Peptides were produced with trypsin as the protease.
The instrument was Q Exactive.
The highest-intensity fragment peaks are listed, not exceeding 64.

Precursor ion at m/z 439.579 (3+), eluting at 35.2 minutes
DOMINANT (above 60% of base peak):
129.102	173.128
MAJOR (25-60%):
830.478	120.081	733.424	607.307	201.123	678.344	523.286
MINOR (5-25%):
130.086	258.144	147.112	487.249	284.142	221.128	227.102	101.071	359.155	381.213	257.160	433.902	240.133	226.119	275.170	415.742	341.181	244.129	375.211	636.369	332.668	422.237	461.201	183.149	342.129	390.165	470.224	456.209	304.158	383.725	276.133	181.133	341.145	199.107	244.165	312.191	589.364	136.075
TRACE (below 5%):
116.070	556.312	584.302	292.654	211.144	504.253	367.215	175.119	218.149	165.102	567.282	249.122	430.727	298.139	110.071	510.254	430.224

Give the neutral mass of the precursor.
1315.715 Da; that is (m/z − 1.00728) times 3.

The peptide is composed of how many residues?
A total of 11 residues.

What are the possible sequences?
KDDKPPITFQK (confidence 99%)

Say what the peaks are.
y1-18 129.102, y7 830.478, imm. F 120.081, y6 733.424, y4 523.286, y1-17 130.086, y2-17 258.144, y1 147.112, b4 487.249, b5-17^2+ 284.142, TF-28 internal 221.128, b2-17 227.102, imm. Q 101.071, b3 359.155, y2-18 257.160, p-17^3+ 433.902, b2-18 226.119, y2 275.170, y7^2+ 415.742, b6^2+ 341.181, b2 244.129, y5 636.369, b6-17^2+ 332.668, y3 422.237, PI-28 internal 183.149, b3-17 342.129, b4-17 470.224, DDKP internal 456.209, FQ internal 276.133, b3-18 341.145, PIT internal 312.191, PPITF internal 556.312, b5 584.302, b5^2+ 292.654, PI internal 211.144, y6^2+ 367.215, b5-17 567.282, TF internal 249.122
Another precursor seems to contribute: SLAPEYAK/2 at m/z 439.74, with b2 201.123, y2 218.149, y3 381.213, y4 510.254, y5 607.307, y6 678.344